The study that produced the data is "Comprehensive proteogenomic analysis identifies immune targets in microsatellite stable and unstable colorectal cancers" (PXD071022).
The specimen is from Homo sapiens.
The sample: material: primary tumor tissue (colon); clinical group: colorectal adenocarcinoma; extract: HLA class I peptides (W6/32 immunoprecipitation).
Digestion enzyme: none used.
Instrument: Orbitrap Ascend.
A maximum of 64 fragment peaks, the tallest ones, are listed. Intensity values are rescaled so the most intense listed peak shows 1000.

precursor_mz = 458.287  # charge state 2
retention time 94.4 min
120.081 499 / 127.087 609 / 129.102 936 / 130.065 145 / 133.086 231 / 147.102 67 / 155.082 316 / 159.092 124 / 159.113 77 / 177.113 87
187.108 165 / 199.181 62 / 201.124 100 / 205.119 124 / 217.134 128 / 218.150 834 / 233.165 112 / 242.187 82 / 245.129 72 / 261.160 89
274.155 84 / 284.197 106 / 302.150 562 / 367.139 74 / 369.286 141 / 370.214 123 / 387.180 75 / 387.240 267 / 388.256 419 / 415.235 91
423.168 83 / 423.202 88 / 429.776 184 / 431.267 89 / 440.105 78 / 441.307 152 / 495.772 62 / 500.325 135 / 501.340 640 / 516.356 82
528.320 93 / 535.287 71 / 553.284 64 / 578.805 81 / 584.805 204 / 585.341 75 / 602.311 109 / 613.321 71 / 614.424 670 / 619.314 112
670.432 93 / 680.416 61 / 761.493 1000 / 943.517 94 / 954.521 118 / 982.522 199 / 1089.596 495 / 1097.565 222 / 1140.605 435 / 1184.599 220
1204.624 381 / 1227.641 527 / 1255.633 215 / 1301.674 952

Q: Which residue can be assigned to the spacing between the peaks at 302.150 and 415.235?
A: The gap amounts to 113.085; the matching residue is leucine or isoleucine (L/I) at residue mass 113.084.

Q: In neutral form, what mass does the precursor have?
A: Applying (m/z − 1.00728) × 2 yields 914.559 Da.

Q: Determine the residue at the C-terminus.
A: Alanine, written A.

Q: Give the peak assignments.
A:
y2 +KA 218.15
y4 +GI 388.26
y5 +L 501.34
y6 +L 614.42
y7 +F 761.49
y8^2+ +P 429.78
b2 +GP 155.08
b3 +F 302.15
b4 +L 415.24
b5 +L 528.32
b6 +G 585.34
y2-NH3 201.12
b7-H2O 680.42
a2 127.09
a3 274.16
a4 387.24
a5 500.33
int. PF-CO 217.13
int. FL-CO 233.17
int. IK 242.19
int. PF 245.13
int. FL 261.16
int. LLG 284.20
int. FLLG 431.27
immonium F 120.08

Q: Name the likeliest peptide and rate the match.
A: GPFLLGIKA
Conf.: firm